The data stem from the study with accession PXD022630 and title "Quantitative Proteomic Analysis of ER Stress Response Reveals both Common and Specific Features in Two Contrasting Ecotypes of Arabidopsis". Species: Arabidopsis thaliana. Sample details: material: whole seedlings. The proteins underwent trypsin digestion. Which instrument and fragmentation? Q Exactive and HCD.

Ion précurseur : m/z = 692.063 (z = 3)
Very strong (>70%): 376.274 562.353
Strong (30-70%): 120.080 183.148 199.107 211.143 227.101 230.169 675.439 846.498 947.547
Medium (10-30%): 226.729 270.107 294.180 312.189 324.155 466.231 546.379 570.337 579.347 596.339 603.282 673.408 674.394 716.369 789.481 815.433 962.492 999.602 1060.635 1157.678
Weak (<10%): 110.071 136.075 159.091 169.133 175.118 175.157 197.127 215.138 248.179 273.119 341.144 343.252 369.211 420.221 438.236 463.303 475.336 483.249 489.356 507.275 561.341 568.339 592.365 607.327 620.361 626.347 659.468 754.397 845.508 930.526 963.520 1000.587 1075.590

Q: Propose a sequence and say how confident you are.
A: (+229.16)-EEN(+0.98)LVFLPGDALGLK(+229.16), highly likely

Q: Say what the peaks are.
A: immonium F (120.080), tag ion (230.169), int(PGD) (270.107), int(PGDA) (341.144), y1 (376.274), y2 (489.356), y3 (546.379), b3 (603.282), y4 (659.468), b4 (716.369), b5 (815.433), y6 (845.508), b6 (962.492), y8 (999.602), b7 (1075.590)

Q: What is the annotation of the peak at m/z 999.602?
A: m/z: 999.602 | Ion: y8 | Description: the last 8 residues (PGDALGLK), charge 1+

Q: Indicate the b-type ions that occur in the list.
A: b3, b4, b5, b6 and b7.